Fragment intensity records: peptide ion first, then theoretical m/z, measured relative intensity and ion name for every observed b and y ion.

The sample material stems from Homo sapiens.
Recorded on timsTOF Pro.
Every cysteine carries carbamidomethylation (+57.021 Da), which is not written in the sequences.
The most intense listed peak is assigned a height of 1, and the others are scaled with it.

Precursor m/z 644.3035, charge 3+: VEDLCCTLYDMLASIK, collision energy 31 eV
344.145 0.653 <b3>
418.266 1.000 <y4>
457.229 0.847 <b4>
531.350 0.516 <y5>
617.260 0.581 <b5>
662.391 0.952 <y6>
777.291 0.153 <b6>
777.417 0.597 <y7>
878.338 0.427 <b7>
940.481 0.959 <y8>

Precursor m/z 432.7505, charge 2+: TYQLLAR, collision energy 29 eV
265.118 0.653 <b2>
359.240 1.000 <y3>
393.177 0.234 <b3>
472.324 0.743 <y4>
506.261 0.497 <b4>
600.383 0.287 <y5>

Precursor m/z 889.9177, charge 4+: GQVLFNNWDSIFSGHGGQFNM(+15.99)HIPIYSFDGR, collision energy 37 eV
285.156 0.599 <b3>
398.240 0.516 <b4>
545.308 0.388 <b5>
581.268 0.287 <y5>
602.809 0.573 <y10^2+>
659.351 0.318 <b6>
744.331 0.644 <y6>
880.413 0.516 <b16^2+>
954.468 0.809 <y8>
1024.973 0.490 <y18^2+>
1067.552 0.439 <y9>
1142.024 0.701 <y20^2+>
1204.611 0.408 <y10>
1242.082 1.000 <y22^2+>
1274.616 0.503 <b11>
1392.635 0.497 <y24^2+>
1407.166 0.057 <b25^2+>
1465.689 0.261 <y12>
1506.678 0.478 <y26^2+>

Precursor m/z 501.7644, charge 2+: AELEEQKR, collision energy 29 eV
314.171 0.868 <b3>
431.272 0.264 <y3>
560.315 0.458 <y4>
689.358 0.708 <y5>
802.442 1.000 <y6>

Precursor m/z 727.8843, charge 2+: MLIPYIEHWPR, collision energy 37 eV
358.216 1.000 <b3>
458.251 0.810 <y3>
595.310 0.066 <y4>
724.353 0.547 <y5>
837.437 0.423 <y6>
1000.500 0.730 <y7>
1097.553 0.643 <y8>

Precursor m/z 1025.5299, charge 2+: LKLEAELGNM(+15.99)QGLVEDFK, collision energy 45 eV
242.186 0.261 <b2>
294.181 0.571 <y2>
355.270 0.379 <b3>
409.208 0.901 <y3>
484.313 0.665 <b4>
538.251 0.976 <y4>
555.350 1.000 <b5>
637.319 0.655 <y5>
684.393 0.931 <b6>
750.403 0.365 <y6>
797.477 0.769 <b7>
807.425 0.739 <y7>
854.498 0.759 <b8>
935.483 0.320 <y8>
968.541 0.493 <b9>
1082.519 0.379 <y9>
1196.562 0.562 <y10>
1243.635 0.167 <b11>
1253.583 0.685 <y11>
1300.657 0.296 <b12>
1366.667 0.552 <y12>
1413.741 0.212 <b13>
1495.710 0.192 <y13>
1512.809 0.217 <b14>
1566.747 0.246 <y14>
1695.789 0.261 <y15>

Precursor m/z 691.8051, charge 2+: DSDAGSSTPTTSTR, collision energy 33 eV
318.093 1.000 <b3>
363.199 0.992 <y3>
389.130 0.579 <b4>
446.152 0.455 <b5>
565.294 0.727 <y5>
662.347 0.711 <y6>
763.394 0.545 <y7>
850.427 0.322 <y8>
937.458 0.711 <y9>
994.480 0.545 <y10>
1065.517 0.711 <y11>

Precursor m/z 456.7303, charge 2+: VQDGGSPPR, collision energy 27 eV
369.224 0.705 <y3>
456.257 0.598 <y4>
570.299 0.710 <y6>
685.326 1.000 <y7>
813.385 0.780 <y8>

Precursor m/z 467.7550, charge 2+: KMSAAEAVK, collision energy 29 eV
317.218 0.677 <y3>
446.261 0.351 <y4>
489.249 0.359 <b5>
517.298 1.000 <y5>
588.335 0.474 <y6>
618.292 0.215 <b6>
675.367 0.366 <y7>
689.329 0.518 <b7>
788.397 0.243 <b8>
806.408 0.283 <y8>

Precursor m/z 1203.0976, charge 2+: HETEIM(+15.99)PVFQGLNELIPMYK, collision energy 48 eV
310.176 0.750 <y2>
441.217 0.674 <y3>
538.269 0.735 <y4>
610.283 0.697 <b5>
651.353 1.000 <y5>
757.319 0.773 <b6>
764.438 0.818 <y6>
1007.523 0.371 <y8>
1120.607 0.432 <y9>

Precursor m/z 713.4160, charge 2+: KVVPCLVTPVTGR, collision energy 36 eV
327.239 1.000 <b3>
333.188 0.740 <y3>
424.292 0.593 <b4>
529.309 0.846 <y5>
584.323 0.951 <b5>
630.357 0.992 <y6>
697.407 0.992 <b6>
729.425 0.797 <y7>
796.475 0.585 <b7>
842.509 0.561 <y8>
897.523 0.398 <b8>
1002.540 0.463 <y9>
1099.593 0.780 <y10>
1198.661 0.699 <y11>
1297.730 0.382 <y12>

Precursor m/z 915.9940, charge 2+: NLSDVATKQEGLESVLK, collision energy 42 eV
430.193 0.912 <b4>
529.262 0.758 <b5>
600.299 0.846 <b6>
701.346 0.879 <b7>
745.445 0.758 <y7>
829.441 0.648 <b8>
1002.547 0.714 <y9>
1086.543 0.692 <b10>
1231.689 1.000 <y11>
1302.726 0.615 <y12>
1571.791 0.253 <b15>
1684.875 0.132 <b16>

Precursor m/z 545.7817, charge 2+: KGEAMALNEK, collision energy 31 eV
503.282 0.865 <y4>
574.320 0.567 <y5>
588.281 0.225 <b6>
701.365 0.667 <b7>
705.360 0.496 <y6>
776.397 0.802 <y7>
815.408 0.567 <b8>
944.451 1.000 <b9>
962.461 0.478 <y9>

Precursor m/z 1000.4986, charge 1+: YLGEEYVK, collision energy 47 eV
409.245 0.841 <y3>
592.261 1.000 <b5>
667.330 0.888 <y5>
724.351 0.439 <y6>
755.325 0.953 <b6>
854.393 0.654 <b7>